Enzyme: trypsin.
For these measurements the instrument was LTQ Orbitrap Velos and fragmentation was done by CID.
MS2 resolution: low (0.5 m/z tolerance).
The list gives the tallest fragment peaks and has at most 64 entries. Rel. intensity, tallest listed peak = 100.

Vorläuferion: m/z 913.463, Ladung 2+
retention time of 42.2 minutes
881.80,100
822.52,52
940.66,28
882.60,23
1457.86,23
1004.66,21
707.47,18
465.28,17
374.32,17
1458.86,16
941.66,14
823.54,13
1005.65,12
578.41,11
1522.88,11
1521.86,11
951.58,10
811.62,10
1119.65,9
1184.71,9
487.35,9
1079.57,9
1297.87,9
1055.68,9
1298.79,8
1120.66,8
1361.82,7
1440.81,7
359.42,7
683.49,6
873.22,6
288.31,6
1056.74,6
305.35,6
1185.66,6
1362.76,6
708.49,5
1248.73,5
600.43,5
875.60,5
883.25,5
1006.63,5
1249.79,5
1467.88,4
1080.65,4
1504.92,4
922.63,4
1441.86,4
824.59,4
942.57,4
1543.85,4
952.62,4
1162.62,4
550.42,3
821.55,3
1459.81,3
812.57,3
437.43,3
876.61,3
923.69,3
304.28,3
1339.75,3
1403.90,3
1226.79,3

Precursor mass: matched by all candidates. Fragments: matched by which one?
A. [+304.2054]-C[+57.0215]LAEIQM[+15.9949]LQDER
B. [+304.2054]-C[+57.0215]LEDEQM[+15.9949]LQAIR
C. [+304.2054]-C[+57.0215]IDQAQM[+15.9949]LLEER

The peptide is [+304.2054]-C[+57.0215]LEDEQM[+15.9949]LQAIR (B).

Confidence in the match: 90%
Explained peaks: 288.31 is y2; 359.42 is y3; 374.32 is y6^2+; 437.43 is a1; 465.28 is b1; 487.35 is y4; 550.42 is a2; 578.41 is b2; 600.43 is y5; 707.47 is b3; 708.49 is b3 isotope; 822.52 is b4; 823.54 is b4 isotope; 875.60 is y7; 876.61 is y7 isotope; 951.58 is b5; 952.62 is b5 isotope; 1004.66 is y8; 1005.65 is y8 isotope; 1079.57 is b6; 1080.65 is b6 isotope; 1119.65 is y9; 1120.66 is y9 isotope; 1248.73 is y10; 1249.79 is y10 isotope; 1339.75 is b8; 1361.82 is y11; 1362.76 is y11 isotope; 1467.88 is b9; 1521.86 is b10-NH3; 1522.88 is b10-NH3 isotope